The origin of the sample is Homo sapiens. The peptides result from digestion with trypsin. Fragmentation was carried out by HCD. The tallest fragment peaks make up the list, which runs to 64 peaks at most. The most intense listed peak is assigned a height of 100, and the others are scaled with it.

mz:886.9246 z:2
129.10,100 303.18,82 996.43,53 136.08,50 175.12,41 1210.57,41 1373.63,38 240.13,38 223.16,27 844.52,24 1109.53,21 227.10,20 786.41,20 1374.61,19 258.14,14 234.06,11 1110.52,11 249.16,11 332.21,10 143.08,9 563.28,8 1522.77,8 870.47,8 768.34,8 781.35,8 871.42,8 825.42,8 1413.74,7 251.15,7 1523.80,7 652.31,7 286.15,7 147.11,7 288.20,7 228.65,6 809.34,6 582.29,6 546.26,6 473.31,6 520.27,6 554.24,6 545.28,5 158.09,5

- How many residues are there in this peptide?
  A total of 14 residues.

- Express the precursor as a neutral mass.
  By the relation M = (m/z − 1.00728) × 2, M is 1771.835 Da.

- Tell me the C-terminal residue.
  R = arginine.

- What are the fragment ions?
  136.08 = Y immonium, 143.08 = b1, 158.09 = y1-17, 175.12 = y1, 240.13 = internal EK-18, 258.14 = internal EK, 286.15 = y2-17, 303.18 = y2, 545.28 = b4-18, 563.28 = b4, 652.31 = y5, 781.35 = y6, 996.43 = y8, 1109.53 = y9, 1210.57 = y10, 1373.63 = y11

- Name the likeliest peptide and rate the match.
  (carb)-VEKYTISQEAYDQR
Conf.: 99%

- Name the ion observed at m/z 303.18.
  That's y2 at m/z 303.18, in other words the last 2 residues (QR), charge 1+.

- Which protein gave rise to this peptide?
  Tubulin-folding cofactor B (TBCB, Q99426), residues 104 to 117.

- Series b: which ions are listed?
  b1 and b4.

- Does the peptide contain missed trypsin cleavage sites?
  1, after K3.